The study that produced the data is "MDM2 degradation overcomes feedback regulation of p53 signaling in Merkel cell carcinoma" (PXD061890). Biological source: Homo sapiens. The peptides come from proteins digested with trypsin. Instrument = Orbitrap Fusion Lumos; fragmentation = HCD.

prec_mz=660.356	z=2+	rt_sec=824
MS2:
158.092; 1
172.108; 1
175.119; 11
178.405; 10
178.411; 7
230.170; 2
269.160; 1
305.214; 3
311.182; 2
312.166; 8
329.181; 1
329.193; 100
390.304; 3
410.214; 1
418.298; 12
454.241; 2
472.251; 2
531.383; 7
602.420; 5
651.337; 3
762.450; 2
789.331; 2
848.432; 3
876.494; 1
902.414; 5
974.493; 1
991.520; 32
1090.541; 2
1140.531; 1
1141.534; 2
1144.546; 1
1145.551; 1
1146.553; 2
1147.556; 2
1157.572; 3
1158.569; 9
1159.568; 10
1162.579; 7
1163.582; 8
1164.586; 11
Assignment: (tmtpro)-ILAC(cam)NDPGR, 99%
Molecular formula: C49[13C]7H95N15[15N]2O17S
Calculated monoisotopic mass: 1318.6988 Da
Bond coverage: 7 of 8
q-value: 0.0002
Protein's organism: Homo sapiens
Measured neutral mass: 1318.697 Da
Order not shown by the fragments: P7-G8
Explained peaks: y1-NH3 = 158.092, y1 = 175.119, whole tag = 305.214, y3-H2O = 311.182, y3-NH3 = 312.166, y3 = 329.193, a1 = 390.304, b1 = 418.298, b2 = 531.383, b3 = 602.420, b4 = 762.450, y7 = 789.331, b5 = 876.494, y8 = 902.414, b6-NH3 = 974.493, b6 = 991.520